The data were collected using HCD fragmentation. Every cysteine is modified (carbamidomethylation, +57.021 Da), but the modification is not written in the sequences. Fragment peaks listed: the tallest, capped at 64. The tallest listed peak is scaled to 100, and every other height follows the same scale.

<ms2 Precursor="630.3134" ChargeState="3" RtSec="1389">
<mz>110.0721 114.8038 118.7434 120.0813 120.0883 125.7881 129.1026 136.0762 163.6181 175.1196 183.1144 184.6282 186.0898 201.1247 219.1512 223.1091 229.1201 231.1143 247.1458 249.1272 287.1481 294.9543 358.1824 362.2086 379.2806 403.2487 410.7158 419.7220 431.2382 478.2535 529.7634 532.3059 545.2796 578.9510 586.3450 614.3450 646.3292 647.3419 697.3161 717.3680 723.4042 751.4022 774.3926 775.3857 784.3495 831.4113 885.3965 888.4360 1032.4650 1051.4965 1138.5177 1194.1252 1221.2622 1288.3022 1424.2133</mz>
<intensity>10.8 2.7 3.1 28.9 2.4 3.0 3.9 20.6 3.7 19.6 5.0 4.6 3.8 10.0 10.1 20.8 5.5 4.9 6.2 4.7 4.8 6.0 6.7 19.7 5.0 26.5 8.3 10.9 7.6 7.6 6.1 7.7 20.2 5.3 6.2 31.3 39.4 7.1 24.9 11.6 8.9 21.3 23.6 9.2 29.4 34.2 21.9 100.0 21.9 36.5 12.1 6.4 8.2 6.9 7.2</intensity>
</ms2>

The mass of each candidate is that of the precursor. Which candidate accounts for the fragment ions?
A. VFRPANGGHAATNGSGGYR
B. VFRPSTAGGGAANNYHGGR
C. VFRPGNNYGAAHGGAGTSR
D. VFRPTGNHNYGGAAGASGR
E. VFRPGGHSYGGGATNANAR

The answer is E, VFRPGGHSYGGGATNANAR. The matched b and y ions number 3 for A, 3 for B, 3 for C, 4 for D and 16 for E.

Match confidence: 99%
Annotation: immonium H at 110.0721; immonium F at 120.0813; immonium Y at 136.0762; y1 at 175.1196; internal NA at 186.0898; a2 at 219.1512; b2 at 247.1458; b3 at 403.2487; b8-H2O^2 at 410.7158; b8^2 at 419.7220; y4 at 431.2382; b10^2 at 529.7634; y5 at 545.2796; a6 at 586.3450; b6 at 614.3450; y6 at 646.3292; y7 at 717.3680; a7 at 723.4042; b7 at 751.4022; y8 at 774.3926; y9 at 831.4113; y10 at 888.4360; y11 at 1051.4965; y12 at 1138.5177
Another precursor seems to contribute: EVFTSSSSSSSR (2+, m/z 630.79): b2 at 229.1201; y7 at 697.3161; y8 at 784.3495; y9 at 885.3965; y10 at 1032.4650